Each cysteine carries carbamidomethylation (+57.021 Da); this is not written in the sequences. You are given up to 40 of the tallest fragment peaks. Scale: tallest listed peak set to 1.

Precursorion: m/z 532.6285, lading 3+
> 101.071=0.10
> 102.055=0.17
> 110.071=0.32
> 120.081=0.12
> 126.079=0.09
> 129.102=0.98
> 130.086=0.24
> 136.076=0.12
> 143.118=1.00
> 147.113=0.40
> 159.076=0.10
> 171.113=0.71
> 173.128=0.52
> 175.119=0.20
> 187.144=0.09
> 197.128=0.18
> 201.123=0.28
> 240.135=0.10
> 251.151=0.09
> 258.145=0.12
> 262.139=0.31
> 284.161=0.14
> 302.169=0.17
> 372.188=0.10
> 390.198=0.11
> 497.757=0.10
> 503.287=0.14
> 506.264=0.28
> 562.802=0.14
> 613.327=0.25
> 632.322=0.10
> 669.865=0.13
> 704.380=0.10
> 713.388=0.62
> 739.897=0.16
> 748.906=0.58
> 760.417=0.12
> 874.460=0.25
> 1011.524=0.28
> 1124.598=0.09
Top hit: VASLTLHNKELQDK
Reliability: 99%
Other contenders: none found
Molecular formula: C69H118N20O23
Calculated mass: 1594.8679 Da
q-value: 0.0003
Protein: Ankycorbin (Rai14, Q9EP71)
Species: Mus musculus
Observed mass: 1594.864 Da
Fragment matches: Q immonium at 101.071; E immonium at 102.055; H immonium at 110.071; y1-18 at 129.102; y1-17 at 130.086; a2 at 143.118; y1 at 147.113; int(AS) at 159.076; b2 at 171.113; int(SL-28) at 173.128; int(SL) at 201.123; b3-18 at 240.135; int(LH) at 251.151; b3 at 258.145; y2 at 262.139; int(SLT-18) at 284.161; int(SLT) at 302.169; y3-18 at 372.188; y3 at 390.198; y8-17(2+) at 497.757; y4 at 503.287; y8(2+) at 506.264; y9(2+) at 562.802; y10(2+) at 613.327; y5 at 632.322; y11(2+) at 669.865; y12-18(2+) at 704.380; y12(2+) at 713.388; y13-18(2+) at 739.897; y13(2+) at 748.906; y6 at 760.417; y7 at 874.460; y8 at 1011.524; y9 at 1124.598

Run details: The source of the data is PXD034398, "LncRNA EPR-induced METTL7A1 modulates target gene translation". This one is from Mus musculus. Enzyme: trypsin. The instrument was Q Exactive.